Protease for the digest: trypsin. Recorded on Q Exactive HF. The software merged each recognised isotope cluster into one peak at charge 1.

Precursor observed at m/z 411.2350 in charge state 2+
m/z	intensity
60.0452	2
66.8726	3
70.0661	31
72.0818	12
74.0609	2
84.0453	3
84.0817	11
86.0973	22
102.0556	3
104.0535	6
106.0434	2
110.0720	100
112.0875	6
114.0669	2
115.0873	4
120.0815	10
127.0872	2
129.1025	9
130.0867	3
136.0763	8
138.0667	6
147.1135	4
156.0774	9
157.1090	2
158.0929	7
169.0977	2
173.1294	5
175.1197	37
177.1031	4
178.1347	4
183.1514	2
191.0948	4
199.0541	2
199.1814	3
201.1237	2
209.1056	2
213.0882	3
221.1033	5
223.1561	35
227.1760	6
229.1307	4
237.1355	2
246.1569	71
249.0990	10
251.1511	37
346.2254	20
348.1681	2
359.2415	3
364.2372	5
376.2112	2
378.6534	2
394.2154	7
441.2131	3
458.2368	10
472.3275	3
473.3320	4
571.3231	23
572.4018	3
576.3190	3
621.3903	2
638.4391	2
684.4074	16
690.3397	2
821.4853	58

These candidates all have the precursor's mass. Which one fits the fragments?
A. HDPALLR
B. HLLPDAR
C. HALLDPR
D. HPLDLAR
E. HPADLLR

Answer B: HLLPDAR.

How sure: 98%
Peak identities: 175.1197 (y1), 246.1569 (y2), 458.2368 (y4), 571.3231 (y5), 684.4074 (y6), 251.1511 (b2), 364.2372 (b3), 576.3190 (b5), 157.1090 (y1-H2O), 158.0929 (y1-NH3), 229.1307 (y2-NH3), 441.2131 (y4-NH3), 346.2254 (b3-H2O), 223.1561 (a2), 199.1814 (internal LL-CO), 213.0882 (internal PD), 227.1760 (internal LL), 70.0661 (imm. P), 86.0973 (imm. L/I), 110.0720 (imm. H), 112.0875 (imm. R-NH3)